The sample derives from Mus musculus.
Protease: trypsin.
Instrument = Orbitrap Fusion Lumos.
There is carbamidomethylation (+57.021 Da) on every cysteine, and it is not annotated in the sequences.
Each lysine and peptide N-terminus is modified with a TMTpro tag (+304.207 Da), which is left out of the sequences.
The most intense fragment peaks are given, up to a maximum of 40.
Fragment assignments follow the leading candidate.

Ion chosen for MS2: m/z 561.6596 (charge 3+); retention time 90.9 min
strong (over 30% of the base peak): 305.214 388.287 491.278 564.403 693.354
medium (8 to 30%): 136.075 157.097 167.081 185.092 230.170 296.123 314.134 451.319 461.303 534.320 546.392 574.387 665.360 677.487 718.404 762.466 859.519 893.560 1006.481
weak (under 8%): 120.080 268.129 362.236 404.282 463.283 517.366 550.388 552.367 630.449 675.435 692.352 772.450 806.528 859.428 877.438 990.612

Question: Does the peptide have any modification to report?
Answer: Negative.

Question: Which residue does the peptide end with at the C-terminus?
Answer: Leucine or isoleucine, written L/I.

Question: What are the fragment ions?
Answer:
  564.403 y2
  677.487 y3
  806.528 y4
  893.560 y5
  990.612 y6
  362.236 b1
  491.278 b2
  693.354 b4
  877.438 b6
  1006.481 b7
  546.392 y2-H2O
  859.428 b6-H2O
  463.283 a2
  534.320 a3
  665.360 a4
  157.097 int PS-CO
  167.081 int PS-H2O
  185.092 int PS
  296.123 int PSE-H2O
  314.134 int PSE
  675.435 int ELK
  762.466 int SELK
  859.519 int PSELK
  305.214 cleaved tag

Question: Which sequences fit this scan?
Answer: GEAMPSELKL (very strong, 99%)

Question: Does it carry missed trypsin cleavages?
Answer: 1 in total, after K9.